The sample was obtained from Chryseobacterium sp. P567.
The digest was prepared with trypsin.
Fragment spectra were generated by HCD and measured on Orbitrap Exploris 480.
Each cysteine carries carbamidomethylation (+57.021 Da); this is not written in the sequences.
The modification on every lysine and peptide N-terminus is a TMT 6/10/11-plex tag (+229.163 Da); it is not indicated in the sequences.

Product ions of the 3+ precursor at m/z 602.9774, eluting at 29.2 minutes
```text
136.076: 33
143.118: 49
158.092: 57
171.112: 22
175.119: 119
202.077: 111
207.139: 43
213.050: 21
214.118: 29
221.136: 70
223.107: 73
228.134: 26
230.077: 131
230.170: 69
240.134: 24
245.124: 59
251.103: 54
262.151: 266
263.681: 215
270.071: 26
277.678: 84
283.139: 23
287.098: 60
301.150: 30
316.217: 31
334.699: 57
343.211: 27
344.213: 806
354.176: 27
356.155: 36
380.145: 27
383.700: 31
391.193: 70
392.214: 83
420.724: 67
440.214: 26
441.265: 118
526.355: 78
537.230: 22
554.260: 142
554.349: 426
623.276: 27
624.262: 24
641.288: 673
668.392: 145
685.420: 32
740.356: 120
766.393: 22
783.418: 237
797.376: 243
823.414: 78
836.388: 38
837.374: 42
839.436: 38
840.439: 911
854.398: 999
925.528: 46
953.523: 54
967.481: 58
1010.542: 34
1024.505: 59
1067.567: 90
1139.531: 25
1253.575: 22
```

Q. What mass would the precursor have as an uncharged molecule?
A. The expression (m/z − 1.00728) × 3 evaluates to 1805.910 Da.

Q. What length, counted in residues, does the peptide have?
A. A total of 15 residues.

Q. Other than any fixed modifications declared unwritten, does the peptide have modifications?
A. No, nothing to report.

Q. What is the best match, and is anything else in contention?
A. NPLNDGLGGVSYESR, probability 99%

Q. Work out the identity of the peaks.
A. [(175.119, "y1"), (262.151, "y2"), (391.193, "y3"), (554.260, "y4"), (641.288, "y5"), (740.356, "y6"), (797.376, "y7"), (854.398, "y8"), (967.481, "y9"), (1024.505, "y10"), (1139.531, "y11"), (1253.575, "y12"), (344.213, "b1"), (441.265, "b2"), (554.349, "b3"), (668.392, "b4"), (783.418, "b5"), (840.439, "b6"), (953.523, "b7"), (1010.542, "b8"), (1067.567, "b9"), (158.092, "y1-NH3"), (245.124, "y2-NH3"), (537.230, "y4-NH3"), (623.276, "y5-H2O"), (624.262, "y5-NH3"), (836.388, "y8-H2O"), (837.374, "y8-NH3"), (766.393, "b5-NH3"), (823.414, "b6-NH3"), (316.217, "a1"), (526.355, "a3"), (925.528, "a7"), (143.118, "internal GL-CO"), (171.112, "internal GL"), (214.118, "internal GGV"), (223.107, "internal SY-CO"), (228.134, "internal LN"), (230.077, "internal ND"), (251.103, "internal SY"), (287.098, "internal NDG"), (301.150, "internal GGVS"), (380.145, "internal SYE"), (440.214, "internal PLND"), (136.076, "Y immonium"), (230.170, "tag ion")]

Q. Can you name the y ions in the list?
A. y1, y2, y3, y4, y5, y6, y7, y8, y9, y10, y11 and y12.

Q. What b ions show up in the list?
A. b1, b2, b3, b4, b5, b6, b7, b8 and b9.

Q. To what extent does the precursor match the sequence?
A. The calculated value is m/z 602.9776, and the resulting error is -0.4 ppm.

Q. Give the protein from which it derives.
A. TonB-dependent receptor (EU348_08880, A0A411DLW0, Chryseobacterium indologenes), residues 279 to 293.